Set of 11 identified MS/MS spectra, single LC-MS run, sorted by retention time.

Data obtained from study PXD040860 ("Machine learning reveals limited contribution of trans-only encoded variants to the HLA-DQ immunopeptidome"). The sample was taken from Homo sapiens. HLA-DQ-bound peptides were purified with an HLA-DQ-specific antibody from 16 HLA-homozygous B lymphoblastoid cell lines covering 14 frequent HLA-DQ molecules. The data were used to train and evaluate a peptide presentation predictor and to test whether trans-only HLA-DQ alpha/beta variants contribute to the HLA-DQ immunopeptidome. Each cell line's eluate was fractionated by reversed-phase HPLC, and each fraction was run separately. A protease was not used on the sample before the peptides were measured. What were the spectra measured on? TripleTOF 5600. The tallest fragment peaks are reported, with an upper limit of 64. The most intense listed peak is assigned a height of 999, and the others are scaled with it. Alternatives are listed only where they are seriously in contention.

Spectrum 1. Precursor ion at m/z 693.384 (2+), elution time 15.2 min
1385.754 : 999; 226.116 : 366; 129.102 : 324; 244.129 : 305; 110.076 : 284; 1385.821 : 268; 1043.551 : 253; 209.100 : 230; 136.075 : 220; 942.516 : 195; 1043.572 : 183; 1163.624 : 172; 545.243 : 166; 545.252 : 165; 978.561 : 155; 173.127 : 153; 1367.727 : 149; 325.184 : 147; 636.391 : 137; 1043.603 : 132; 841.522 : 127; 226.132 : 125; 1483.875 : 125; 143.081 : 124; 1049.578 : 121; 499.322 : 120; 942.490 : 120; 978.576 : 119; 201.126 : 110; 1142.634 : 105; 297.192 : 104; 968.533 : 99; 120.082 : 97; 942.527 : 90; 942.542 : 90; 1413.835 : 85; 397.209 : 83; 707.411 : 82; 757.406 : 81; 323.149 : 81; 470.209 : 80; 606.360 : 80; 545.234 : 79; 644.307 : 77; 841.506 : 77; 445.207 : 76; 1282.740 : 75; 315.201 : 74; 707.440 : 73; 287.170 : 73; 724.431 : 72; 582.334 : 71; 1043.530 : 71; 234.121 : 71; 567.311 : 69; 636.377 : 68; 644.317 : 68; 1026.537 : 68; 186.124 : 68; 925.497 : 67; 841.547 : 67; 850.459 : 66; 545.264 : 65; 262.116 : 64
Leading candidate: AATVTGKLVHANFG, probability 99%
Monoisotopic mass: 1384.7463 Da | Intensity explained: 44% | Bond coverage: 10 of 13 | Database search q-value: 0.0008 | Protein match: Transferrin receptor protein 1 (TFRC, P02786) | Residues: 225-238
Fragment annotation: imm F at 120.082 | b2 at 143.081 | b3-H2O at 226.116 | b3 at 244.129 | int TGK at 287.170 | int HAN at 323.149 | b4-H2O at 325.184 | int HANF at 470.209 | y5 at 545.243 | b12++ at 582.334 | y6 at 644.317 | b8-H2O at 724.431 | y7 at 757.406 | b9 at 841.522 | y9-NH3 at 925.497 | y9 at 942.516 | b10 at 978.576 | y10-NH3 at 1026.537 | y10 at 1043.572 | b11 at 1049.578 | y11 at 1142.634 | b12 at 1163.624 | precursor at 1385.754

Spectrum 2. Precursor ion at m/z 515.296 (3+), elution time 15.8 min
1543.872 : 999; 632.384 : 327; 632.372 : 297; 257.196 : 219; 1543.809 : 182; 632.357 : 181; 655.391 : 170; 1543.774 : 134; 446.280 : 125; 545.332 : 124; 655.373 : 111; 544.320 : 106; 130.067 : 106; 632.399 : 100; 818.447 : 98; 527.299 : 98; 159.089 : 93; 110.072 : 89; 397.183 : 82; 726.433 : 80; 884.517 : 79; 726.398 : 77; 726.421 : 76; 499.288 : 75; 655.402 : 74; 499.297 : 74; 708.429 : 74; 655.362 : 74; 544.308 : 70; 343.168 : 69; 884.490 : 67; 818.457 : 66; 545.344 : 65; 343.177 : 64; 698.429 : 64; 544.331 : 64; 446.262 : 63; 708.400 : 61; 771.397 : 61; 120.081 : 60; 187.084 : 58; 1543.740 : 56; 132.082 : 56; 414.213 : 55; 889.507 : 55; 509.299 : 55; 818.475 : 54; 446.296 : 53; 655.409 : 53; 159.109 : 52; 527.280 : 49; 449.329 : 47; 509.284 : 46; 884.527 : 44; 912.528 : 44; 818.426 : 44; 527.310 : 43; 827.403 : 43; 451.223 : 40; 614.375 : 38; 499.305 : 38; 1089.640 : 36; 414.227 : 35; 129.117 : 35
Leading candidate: GERALKAWSVARLS, probability 99%
Monoisotopic mass: 1542.8631 Da | Intensity explained: 45% | Bond coverage: 8 of 13 | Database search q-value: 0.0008 | Protein match: Albumin (ALB, P02769) | Residues: 230-243
Fragment annotation: imm R at 129.117 | imm W at 159.089 | b3 at 343.168 | b4-NH3 at 397.183 | b4 at 414.213 | y4 at 446.280 | a5 at 499.305 | precursor-H2O+++ at 509.284 | y9++ at 509.299 | b5 at 527.299 | y5-H2O at 527.310 | y5 at 545.344 | y6-H2O at 614.375 | y6 at 632.372 | b6 at 655.391 | a7 at 698.429 | b7-H2O at 708.429 | b7 at 726.421 | y7 at 818.447 | a8 at 884.517 | y8 at 889.507 | b8 at 912.528 | precursor at 1543.872

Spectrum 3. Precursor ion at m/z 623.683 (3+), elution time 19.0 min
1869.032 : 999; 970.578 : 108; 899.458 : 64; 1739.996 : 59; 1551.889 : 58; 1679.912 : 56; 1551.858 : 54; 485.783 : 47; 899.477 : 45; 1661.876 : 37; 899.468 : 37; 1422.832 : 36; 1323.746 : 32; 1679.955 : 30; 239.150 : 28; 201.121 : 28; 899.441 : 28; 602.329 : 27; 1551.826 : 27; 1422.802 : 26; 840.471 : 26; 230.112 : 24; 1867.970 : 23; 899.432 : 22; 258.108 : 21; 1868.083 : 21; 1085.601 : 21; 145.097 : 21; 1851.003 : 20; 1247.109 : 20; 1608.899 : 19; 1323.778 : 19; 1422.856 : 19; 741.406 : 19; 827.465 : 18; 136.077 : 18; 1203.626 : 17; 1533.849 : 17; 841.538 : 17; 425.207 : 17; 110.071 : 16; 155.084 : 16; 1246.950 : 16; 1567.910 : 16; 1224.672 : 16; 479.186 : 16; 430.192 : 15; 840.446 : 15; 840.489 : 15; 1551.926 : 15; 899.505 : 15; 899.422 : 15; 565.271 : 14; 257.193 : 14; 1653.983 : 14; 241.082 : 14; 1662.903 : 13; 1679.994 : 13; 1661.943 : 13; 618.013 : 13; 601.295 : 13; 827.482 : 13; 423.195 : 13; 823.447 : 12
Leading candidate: ATQEVVRDLVRQGRLE, probability 90%
Monoisotopic mass: 1868.0228 Da | Intensity explained: 62% | Bond coverage: 6 of 15 | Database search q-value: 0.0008 | Protein match: Lysosomal alpha-mannosidase (MAN2B1, O00754) | Residues: 134-149
Fragment annotation: a2 at 145.097 | b2-H2O at 155.084 | b4 at 430.192 | y8++ at 485.783 | y5 at 602.329 | precursor-NH3+++ at 618.013 | y6-NH3 at 741.406 | y7-NH3 at 840.471 | b8 at 899.458 | y15++ at 899.505 | y8 at 970.578 | y9 at 1085.601 | y10-NH3 at 1224.672 | y11-NH3 at 1323.746 | y12-NH3 at 1422.832 | y13-NH3 at 1551.858 | b14 at 1608.899 | y14-NH3 at 1679.912 | precursor at 1869.032

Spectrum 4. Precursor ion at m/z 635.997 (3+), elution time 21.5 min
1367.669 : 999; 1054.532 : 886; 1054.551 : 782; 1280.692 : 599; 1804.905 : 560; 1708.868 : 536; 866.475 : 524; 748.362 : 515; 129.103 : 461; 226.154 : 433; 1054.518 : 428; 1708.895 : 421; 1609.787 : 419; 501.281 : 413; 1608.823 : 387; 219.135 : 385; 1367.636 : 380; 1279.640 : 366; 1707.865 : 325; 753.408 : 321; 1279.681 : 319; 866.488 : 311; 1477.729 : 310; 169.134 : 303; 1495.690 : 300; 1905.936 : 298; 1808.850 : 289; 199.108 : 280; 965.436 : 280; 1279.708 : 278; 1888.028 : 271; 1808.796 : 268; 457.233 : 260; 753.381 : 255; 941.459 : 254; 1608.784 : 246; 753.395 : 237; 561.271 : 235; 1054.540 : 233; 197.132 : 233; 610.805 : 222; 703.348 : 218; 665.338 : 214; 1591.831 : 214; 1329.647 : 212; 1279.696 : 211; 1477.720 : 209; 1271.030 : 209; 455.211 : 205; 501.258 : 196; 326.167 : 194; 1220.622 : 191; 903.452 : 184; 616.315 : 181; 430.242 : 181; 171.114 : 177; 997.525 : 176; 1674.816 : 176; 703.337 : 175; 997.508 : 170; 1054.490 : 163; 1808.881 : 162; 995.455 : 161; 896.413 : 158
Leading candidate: TPVEEAPKGMLARGSYSI, probability 99%
Monoisotopic mass: 1904.9666 Da | Intensity explained: 30% | Bond coverage: 9 of 17 | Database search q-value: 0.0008 | Protein match: Rho GDP-dissociation inhibitor 1 (ARHGDIA, P52565) | Residues: 160-177
Fragment annotation: a2 at 171.114 | b2 at 199.108 | y2 at 219.135 | int PVE at 326.167 | int KGML at 430.242 | int PVEE at 455.211 | y6-NH3 at 665.338 | y7 at 753.395 | y8 at 866.475 | y9 at 997.508 | y10 at 1054.532 | y12 at 1279.681 | y15 at 1608.823 | y16 at 1707.865 | y16 isotope at 1708.868 | y16 isotope at 1708.895 | y17 at 1804.905

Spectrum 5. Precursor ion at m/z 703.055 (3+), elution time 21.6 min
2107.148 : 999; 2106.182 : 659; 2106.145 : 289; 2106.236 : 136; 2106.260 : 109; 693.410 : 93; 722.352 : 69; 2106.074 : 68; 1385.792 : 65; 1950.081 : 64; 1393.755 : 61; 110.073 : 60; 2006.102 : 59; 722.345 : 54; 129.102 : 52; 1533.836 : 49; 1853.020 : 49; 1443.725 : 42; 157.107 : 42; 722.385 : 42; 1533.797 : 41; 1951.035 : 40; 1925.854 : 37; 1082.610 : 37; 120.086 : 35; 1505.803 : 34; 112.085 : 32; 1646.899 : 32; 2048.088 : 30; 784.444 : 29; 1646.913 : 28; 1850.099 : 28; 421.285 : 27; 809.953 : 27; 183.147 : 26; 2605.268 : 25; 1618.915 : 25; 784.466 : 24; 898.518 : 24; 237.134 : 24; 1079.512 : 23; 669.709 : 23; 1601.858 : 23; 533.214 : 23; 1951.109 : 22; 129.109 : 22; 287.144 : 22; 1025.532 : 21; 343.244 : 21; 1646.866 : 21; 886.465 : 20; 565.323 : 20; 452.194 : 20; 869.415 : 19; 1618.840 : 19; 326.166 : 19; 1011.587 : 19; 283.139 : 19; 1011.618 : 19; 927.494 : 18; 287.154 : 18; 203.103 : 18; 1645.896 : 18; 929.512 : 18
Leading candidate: RPPGQGEFRALNARLPLNT, probability 90%
Monoisotopic mass: 2106.1447 Da | Intensity explained: 40% | Bond coverage: 8 of 18 | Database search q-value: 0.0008 | Protein match: Interleukin-2 receptor subunit beta (IL2RB, P14784) | Residues: 515-533
Fragment annotation: imm R-NH3 at 112.085 | a1 at 129.109 | b2-NH3 at 237.134 | y12++ at 693.410 | b7 at 722.352 | y7 at 784.466 | b8 at 869.415 | y8 at 898.518 | y17++ at 927.494 | y9 at 1011.587 | b9 at 1025.532 | b10-NH3 at 1079.512 | y10 at 1082.610 | y12 at 1385.792 | b14-NH3 at 1533.797 | b15-H2O at 1645.896 | b15-NH3 at 1646.899 | b15-H2O isotope at 1646.913 | y18 at 1951.035 | precursor at 2107.148

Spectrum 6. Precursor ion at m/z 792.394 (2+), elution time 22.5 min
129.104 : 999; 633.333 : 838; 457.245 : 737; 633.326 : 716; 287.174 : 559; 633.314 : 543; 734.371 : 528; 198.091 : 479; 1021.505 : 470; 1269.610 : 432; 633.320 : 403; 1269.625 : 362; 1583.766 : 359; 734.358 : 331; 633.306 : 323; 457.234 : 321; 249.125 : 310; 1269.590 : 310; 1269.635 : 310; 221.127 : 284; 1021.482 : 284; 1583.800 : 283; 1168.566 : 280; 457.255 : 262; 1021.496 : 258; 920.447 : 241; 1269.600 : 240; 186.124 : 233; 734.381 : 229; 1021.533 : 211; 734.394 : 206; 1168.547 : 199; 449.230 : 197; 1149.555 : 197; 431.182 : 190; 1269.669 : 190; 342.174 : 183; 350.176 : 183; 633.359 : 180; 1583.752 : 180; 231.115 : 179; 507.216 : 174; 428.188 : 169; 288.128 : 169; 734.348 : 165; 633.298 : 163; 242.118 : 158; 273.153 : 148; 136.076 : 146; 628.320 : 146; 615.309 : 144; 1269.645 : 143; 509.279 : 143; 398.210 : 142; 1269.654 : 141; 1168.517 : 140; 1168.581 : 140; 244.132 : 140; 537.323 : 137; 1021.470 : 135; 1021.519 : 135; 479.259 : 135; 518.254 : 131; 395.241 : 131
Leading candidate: ASGVTFTWTPSSGKSA, probability 90%
Monoisotopic mass: 1582.7627 Da | Intensity explained: 26% | Bond coverage: 6 of 15 | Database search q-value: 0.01 | Protein match: Immunoglobulin heavy constant alpha 1 (IGHA1, P01876) | Residues: 155-170
Fragment annotation: int SGV at 244.132 | int SGK at 273.153 | y3-H2O at 287.174 | int TFT at 350.176 | int PSSGK at 457.245 | y6-H2O at 518.254 | y7-H2O at 615.309 | y7 at 633.320 | y8 at 734.371 | y9 at 920.447 | y10 at 1021.496 | y11 at 1168.566 | y12 at 1269.610 | precursor at 1583.766

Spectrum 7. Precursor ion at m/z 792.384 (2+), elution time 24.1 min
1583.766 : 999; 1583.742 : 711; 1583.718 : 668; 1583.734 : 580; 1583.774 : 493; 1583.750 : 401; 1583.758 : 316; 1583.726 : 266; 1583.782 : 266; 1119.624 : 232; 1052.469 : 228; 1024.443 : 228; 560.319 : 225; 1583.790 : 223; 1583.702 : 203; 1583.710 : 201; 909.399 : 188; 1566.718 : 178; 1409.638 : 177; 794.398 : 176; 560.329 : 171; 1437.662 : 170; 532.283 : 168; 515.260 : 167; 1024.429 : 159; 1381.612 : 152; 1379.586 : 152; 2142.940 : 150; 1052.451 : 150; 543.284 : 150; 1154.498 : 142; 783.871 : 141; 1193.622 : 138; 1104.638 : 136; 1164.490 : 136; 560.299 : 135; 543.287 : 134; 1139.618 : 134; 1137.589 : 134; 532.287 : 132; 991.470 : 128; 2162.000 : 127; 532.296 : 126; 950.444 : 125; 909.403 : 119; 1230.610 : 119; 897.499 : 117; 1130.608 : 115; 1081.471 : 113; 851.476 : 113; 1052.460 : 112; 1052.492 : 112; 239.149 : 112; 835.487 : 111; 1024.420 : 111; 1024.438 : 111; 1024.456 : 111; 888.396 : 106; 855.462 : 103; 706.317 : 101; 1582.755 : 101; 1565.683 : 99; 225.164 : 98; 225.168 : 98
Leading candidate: RIFDFDDDGTLNR, probability 90%
Monoisotopic mass: 1582.7376 Da | Intensity explained: 18% | Bond coverage: 6 of 12 | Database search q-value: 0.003 | Protein match: Calcium and integrin-binding protein 1 (CIB1, Q99828) | Residues: 113-125
Fragment annotation: b4-NH3 at 515.260 | b4 at 532.287 | y5-NH3 at 543.287 | y5 at 560.319 | precursor-NH3++ at 783.871 | b6 at 794.398 | y8-NH3 at 888.396 | b7 at 909.403 | b8 at 1024.438 | y9 at 1052.460 | b9 at 1081.471 | b10-H2O at 1164.490 | b12 at 1409.638 | precursor at 1583.750

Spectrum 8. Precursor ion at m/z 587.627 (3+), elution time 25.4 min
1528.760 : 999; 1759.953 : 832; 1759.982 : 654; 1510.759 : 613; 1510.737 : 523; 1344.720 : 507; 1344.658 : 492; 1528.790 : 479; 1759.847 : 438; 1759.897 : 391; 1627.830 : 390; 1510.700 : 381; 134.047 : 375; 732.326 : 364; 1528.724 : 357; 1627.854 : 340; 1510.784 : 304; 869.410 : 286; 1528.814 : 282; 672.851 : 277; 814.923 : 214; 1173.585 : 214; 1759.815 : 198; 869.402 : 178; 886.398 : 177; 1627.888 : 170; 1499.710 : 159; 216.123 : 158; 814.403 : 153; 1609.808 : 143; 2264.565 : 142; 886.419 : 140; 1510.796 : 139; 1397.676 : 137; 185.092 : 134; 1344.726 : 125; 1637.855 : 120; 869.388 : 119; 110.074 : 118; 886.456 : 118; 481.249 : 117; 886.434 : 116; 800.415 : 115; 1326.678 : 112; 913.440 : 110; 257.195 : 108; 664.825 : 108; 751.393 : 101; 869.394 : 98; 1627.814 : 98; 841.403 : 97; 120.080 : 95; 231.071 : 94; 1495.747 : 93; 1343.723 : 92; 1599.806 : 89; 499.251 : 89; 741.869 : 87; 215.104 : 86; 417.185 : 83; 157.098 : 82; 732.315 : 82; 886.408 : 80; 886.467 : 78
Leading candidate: [-17.0265]-QSVDYRHKFSLPSVD, probability 90%
Monoisotopic mass: 1759.8529 Da | Intensity explained: 31% | Bond coverage: 6 of 14 | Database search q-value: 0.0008 | Protein match: Cytokine receptor common subunit gamma (IL2RG, P31785) | Residues: 200-214
Fragment annotation: imm H at 110.074 | imm F at 120.080 | y1 at 134.047 | y2-H2O at 215.104 | y4 at 417.185 | b8++ at 499.251 | b11++ at 672.851 | b6 at 732.326 | b14++ at 814.403 | a7 at 841.403 | b7 at 869.388 | b11-H2O at 1326.678 | b11 at 1344.658 | b13-H2O at 1510.737 | b13 at 1528.760 | b14-H2O at 1609.808 | b14 at 1627.830

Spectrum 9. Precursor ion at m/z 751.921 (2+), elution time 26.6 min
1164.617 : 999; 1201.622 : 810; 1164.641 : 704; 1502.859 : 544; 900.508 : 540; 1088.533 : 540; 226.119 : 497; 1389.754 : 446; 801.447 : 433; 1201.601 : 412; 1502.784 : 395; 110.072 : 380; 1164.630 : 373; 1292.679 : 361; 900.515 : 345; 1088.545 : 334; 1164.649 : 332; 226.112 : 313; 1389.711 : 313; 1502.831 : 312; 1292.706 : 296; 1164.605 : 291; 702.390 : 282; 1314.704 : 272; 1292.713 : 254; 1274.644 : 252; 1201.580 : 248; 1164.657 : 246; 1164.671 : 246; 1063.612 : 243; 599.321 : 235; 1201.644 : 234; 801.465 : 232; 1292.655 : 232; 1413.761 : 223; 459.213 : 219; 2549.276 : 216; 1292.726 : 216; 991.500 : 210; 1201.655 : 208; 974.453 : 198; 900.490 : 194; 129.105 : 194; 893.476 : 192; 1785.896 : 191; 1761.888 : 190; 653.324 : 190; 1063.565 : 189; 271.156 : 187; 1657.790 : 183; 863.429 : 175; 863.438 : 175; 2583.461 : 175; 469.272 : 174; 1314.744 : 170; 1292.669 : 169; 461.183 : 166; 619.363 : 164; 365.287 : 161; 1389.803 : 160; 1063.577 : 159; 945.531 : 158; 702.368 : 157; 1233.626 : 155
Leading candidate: LPQTYVVREDLVA, probability 99%
Monoisotopic mass: 1501.8140 Da | Intensity explained: 23% | Bond coverage: 10 of 12 | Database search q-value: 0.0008 | Protein match: Integral membrane protein 2A (ITM2A, O43736) | Residues: 189-201
Fragment annotation: y6 at 702.368 | b6 at 702.390 | b7 at 801.447 | y8 at 900.515 | y9 at 1063.577 | y10 at 1164.630 | b10 at 1201.622 | y11 at 1292.679 | b11 at 1314.704 | y12 at 1389.754 | b12 at 1413.761 | precursor at 1502.831

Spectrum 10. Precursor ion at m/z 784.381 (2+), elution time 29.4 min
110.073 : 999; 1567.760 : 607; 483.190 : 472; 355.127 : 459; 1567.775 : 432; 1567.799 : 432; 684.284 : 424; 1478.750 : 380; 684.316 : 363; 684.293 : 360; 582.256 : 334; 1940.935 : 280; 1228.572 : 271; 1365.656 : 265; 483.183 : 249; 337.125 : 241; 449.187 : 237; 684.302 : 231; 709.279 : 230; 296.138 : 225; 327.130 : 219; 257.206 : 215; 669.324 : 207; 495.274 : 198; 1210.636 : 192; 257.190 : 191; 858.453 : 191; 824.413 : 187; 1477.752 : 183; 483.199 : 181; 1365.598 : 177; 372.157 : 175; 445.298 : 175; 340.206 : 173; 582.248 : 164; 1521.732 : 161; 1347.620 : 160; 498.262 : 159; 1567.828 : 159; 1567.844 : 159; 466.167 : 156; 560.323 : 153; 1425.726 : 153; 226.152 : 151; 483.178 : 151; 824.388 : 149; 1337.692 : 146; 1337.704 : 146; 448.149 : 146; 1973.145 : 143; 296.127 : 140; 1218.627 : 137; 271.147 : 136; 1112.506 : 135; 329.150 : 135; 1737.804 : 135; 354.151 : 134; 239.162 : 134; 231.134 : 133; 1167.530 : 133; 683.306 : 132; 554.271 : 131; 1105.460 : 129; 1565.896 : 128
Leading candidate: [-17.0265]-QNEQVKNFVASHIA, probability 90%
Monoisotopic mass: 1566.7791 Da | Intensity explained: 36% | Bond coverage: 9 of 13 | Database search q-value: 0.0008 | Protein match: Apolipoprotein B-100 (APOB, P04114) | Residues: 585-598
Fragment annotation: imm H at 110.073 | int ASH at 296.138 | a3 at 327.130 | b3-H2O at 337.125 | y3 at 340.206 | b3 at 355.127 | int NEQ at 372.157 | b4-NH3 at 466.167 | b4 at 483.183 | y5 at 498.262 | b5 at 582.248 | b12++ at 683.306 | b7 at 824.388 | y8 at 858.453 | b11 at 1228.572 | b12-H2O at 1347.620 | b12 at 1365.656 | b13 at 1478.750 | precursor at 1567.775

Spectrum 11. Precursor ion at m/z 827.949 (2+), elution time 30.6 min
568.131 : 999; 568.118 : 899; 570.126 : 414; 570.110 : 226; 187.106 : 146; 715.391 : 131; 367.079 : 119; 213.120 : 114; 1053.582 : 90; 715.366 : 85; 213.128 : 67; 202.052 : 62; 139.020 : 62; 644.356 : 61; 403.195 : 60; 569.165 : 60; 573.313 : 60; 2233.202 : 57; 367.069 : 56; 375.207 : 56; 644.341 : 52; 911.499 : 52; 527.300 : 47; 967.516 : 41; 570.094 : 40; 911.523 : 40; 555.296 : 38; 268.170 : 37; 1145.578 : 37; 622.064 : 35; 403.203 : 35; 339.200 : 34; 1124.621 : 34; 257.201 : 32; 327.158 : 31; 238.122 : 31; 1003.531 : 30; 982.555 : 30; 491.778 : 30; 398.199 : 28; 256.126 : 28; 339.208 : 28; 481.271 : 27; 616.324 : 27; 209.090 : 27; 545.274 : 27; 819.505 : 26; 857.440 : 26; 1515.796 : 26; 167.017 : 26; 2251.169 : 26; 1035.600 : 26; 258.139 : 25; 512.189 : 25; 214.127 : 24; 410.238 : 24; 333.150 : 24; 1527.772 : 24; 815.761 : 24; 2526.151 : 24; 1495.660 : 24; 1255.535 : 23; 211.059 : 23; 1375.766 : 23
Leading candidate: PSAFVAAAPVAAATTAAPA, probability 90%
Monoisotopic mass: 1653.8726 Da | Intensity explained: 16% | Bond coverage: 11 of 18 | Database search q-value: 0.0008 | Protein match: Large ribosomal subunit protein uL10 (RPLP0, P05388) | Residues: 272-290
Fragment annotation: y2 at 187.106 | b3-H2O at 238.122 | b3 at 256.126 | y3 at 258.139 | a4 at 375.207 | b4 at 403.195 | b6-H2O at 555.296 | b6 at 573.313 | b7 at 644.341 | b8 at 715.366 | b10 at 911.499 | b11 at 982.555 | b12-H2O at 1035.600 | b12 at 1053.582 | b13 at 1124.621